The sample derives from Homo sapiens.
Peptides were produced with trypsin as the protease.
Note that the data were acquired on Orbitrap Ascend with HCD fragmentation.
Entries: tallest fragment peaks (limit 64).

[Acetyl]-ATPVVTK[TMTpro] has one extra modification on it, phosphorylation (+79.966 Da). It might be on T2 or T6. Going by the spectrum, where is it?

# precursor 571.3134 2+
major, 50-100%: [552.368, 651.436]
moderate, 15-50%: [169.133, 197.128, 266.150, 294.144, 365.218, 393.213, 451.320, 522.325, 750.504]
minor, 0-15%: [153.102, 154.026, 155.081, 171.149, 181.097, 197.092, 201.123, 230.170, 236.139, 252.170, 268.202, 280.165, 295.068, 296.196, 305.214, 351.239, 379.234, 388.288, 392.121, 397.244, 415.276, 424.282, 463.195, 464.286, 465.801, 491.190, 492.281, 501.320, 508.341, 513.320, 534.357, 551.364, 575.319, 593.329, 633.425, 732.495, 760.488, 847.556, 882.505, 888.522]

T2 carries the modification: [Acetyl]-AT[Phospho]PVVTK[TMTpro]. The observation of y2 at 552.368, y3 at 651.436 and y4 at 750.504 is consistent with T2 and inconsistent with T6.

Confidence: 99%
Fragment ions:
- 169.133: int. PV-CO
- 197.092: b2-H3PO4
- 197.128: int. PV
- 201.123: int. VT
- 294.144: b3-H3PO4
- 295.068: b2
- 296.196: int. PVV
- 305.214: cleaved tag
- 392.121: b3
- 393.213: b4-H3PO4
- 397.244: int. PVVT
- 415.276: y5-H2O 2+
- 424.282: y5 2+
- 451.320: y1
- 463.195: a4
- 465.801: y6-H3PO4 2+
- 491.190: b4
- 492.281: b5-H3PO4
- 522.325: parent-H3PO4 2+
- 534.357: y2-H2O
- 552.368: y2
- 593.329: b6-H3PO4
- 633.425: y3-H2O
- 651.436: y3
- 732.495: y4-H2O
- 750.504: y4
- 847.556: y5